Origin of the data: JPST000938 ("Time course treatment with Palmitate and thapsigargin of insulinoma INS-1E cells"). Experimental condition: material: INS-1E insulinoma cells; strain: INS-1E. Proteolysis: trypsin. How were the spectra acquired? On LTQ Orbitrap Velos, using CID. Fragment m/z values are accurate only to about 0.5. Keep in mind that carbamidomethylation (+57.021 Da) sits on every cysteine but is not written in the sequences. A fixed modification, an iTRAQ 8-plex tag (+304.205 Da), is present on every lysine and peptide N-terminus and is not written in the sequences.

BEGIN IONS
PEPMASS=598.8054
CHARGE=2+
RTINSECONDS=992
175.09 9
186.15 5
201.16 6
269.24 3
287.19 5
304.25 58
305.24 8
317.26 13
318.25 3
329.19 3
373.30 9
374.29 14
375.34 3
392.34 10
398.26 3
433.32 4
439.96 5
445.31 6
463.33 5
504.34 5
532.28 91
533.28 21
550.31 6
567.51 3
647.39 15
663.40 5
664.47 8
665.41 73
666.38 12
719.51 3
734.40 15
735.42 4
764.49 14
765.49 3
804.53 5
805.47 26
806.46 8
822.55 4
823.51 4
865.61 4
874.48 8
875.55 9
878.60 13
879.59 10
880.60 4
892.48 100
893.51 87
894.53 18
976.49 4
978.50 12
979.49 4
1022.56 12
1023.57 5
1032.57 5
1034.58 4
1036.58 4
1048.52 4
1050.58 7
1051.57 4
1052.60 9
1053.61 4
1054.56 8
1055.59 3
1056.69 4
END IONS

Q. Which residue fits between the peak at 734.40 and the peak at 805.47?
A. The gap equals 71.07 and corresponds to alanine (A), which has a residue mass of 71.04.

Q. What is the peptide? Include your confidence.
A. SASDVEER [99%]

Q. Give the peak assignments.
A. 175.09 = y1, 304.25 = y2, 433.32 = y3, 532.28 = y4, 647.39 = y5, 734.40 = y6, 805.47 = y7, 392.34 = b1, 463.33 = b2, 550.31 = b3, 665.41 = b4, 764.49 = b5, 1022.56 = b7, 287.19 = y2-NH3, 445.31 = b2-H2O, 875.55 = b6-H2O, 533.28 = y4 13C, 666.38 = b4 13C, 735.42 = y6 13C, 765.49 = b5 13C, 806.46 = y7 13C, 1023.57 = b7 13C

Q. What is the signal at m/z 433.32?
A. The ion at m/z 433.32 is y3, corresponding to the last 3 residues (EER), charge 1+.

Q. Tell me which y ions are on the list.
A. y1, y2, y3, y4, y5, y6 and y7.

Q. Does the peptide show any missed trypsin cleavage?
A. None.